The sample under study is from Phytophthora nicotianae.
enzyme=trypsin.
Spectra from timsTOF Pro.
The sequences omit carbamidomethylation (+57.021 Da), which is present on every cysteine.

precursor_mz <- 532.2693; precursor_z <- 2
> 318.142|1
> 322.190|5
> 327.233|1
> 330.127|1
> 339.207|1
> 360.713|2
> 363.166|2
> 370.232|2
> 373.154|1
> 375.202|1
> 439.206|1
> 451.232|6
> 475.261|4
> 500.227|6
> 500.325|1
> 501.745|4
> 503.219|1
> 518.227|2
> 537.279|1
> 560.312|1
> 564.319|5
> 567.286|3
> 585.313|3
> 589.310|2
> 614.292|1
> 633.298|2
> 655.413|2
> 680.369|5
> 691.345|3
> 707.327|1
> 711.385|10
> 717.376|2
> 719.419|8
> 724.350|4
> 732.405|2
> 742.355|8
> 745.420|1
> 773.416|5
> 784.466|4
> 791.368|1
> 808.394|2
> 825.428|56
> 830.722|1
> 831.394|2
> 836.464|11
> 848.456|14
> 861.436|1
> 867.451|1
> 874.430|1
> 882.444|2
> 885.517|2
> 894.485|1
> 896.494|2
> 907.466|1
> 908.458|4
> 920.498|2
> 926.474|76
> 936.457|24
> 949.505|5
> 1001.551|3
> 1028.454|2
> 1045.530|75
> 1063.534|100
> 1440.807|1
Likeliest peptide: HTNFIEFR, probability 0.99
PTMs: none
Monoisotopic mass: 1062.5247 Da
Precursor mass error: -0.6 ppm
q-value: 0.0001
From protein: AP complex subunit sigma (AM587_10003821, W2KM23)
Protein positions: 60-67
Order not fixed by the main ion series: F7-R8
What each peak is:
> 318.142|1 ?
> 322.190|5 y2
> 327.233|1 ?
> 330.127|1 ?
> 339.207|1 ?
> 360.713|2 ?
> 363.166|2 b6-NH3++
> 370.232|2 ?
> 373.154|1 ?
> 375.202|1 internal NFI
> 439.206|1 ?
> 451.232|6 y3
> 475.261|4 ?
> 500.227|6 b4
> 500.325|1 ?
> 501.745|4 ?
> 503.219|1 ?
> 518.227|2 ?
> 537.279|1 ?
> 560.312|1 ?
> 564.319|5 y4
> 567.286|3 ?
> 585.313|3 ?
> 589.310|2 ?
> 614.292|1 ?
> 633.298|2 ?
> 655.413|2 ?
> 680.369|5 ?
> 691.345|3 ?
> 707.327|1 ?
> 711.385|10 y5
> 717.376|2 ?
> 719.419|8 ?
> 724.350|4 b6-H2O
> 732.405|2 ?
> 742.355|8 b6
> 745.420|1 ?
> 773.416|5 ?
> 784.466|4 ?
> 791.368|1 ?
> 808.394|2 ?
> 825.428|56 y6
> 830.722|1 ?
> 831.394|2 ?
> 836.464|11 ?
> 848.456|14 ?
> 861.436|1 ?
> 867.451|1 ?
> 874.430|1 ?
> 882.444|2 ?
> 885.517|2 ?
> 894.485|1 ?
> 896.494|2 ?
> 907.466|1 ?
> 908.458|4 y7-H2O
> 920.498|2 ?
> 926.474|76 y7
> 936.457|24 ?
> 949.505|5 ?
> 1001.551|3 ?
> 1028.454|2 ?
> 1045.530|75 ?
> 1063.534|100 precursor
> 1440.807|1 ?